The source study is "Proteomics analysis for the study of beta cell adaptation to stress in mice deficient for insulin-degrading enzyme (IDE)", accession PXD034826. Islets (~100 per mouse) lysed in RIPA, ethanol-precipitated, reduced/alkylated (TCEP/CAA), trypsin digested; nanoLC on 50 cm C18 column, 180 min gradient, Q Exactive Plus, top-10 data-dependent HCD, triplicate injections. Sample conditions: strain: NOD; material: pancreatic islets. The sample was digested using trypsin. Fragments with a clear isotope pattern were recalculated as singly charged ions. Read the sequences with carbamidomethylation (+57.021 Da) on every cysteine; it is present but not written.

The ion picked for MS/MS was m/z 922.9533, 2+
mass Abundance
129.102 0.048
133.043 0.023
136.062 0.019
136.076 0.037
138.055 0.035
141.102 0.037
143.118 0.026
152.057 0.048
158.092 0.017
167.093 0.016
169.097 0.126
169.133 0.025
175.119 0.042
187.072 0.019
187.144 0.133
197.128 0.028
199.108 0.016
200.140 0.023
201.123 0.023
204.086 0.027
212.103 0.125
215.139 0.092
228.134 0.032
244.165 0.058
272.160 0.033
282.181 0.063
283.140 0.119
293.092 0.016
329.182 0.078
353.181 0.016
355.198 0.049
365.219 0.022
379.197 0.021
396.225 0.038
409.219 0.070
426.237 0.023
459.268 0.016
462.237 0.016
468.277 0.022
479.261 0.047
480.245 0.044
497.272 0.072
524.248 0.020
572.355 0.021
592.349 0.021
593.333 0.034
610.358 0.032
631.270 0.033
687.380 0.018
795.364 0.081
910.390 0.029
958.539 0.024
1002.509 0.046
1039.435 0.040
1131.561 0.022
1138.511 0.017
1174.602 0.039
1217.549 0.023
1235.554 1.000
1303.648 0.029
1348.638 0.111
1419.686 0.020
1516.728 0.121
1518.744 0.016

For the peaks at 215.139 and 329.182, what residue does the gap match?
The gap amounts to 114.043; the matching residue is asparagine (N) at residue mass 114.043.

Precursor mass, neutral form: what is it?
With 1.00728 as the proton mass, (m/z − 1.00728) × 2 = 1843.892 Da.

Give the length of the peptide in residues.
17 residues.

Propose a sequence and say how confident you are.
1. TINPALPVEDAAEDYAR (high)

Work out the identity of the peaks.
* 136.076 = Imm-Y
* 141.102 = int PA-CO
* 158.092 = y1-NH3+
* 169.097 = int PA
* 175.119 = y1+
* 187.072 = int DA
* 187.144 = a2+
* 197.128 = b2-H2O+
* 200.140 = int IN-CO
* 212.103 = int NP
* 215.139 = b2+
* 228.134 = int IN
* 282.181 = int PAL
* 283.140 = int NPA
* 329.182 = b3+
* 396.225 = int INPA
* 409.219 = y3+
* 426.237 = b4+
* 479.261 = b5-H2O+
* 480.245 = b5-NH3+
* 497.272 = b5+
* 524.248 = y4+
* 592.349 = b6-H2O+
* 593.333 = b6-NH3+
* 610.358 = b6+
* 795.364 = y7+
* 910.390 = y8+
* 1039.435 = y9+
* 1138.511 = y10+
* 1174.602 = b12-H2O+
* 1217.549 = y11-H2O+
* 1235.554 = y11+
* 1303.648 = b13-H2O+
* 1348.638 = y12+
* 1419.686 = y13+
* 1516.728 = y14+

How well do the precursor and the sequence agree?
The mass error is -1.7 ppm, as the calculated m/z is 922.9549.

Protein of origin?
6-phosphogluconolactonase (Pgls, Q9CQ60), residues 112 to 128.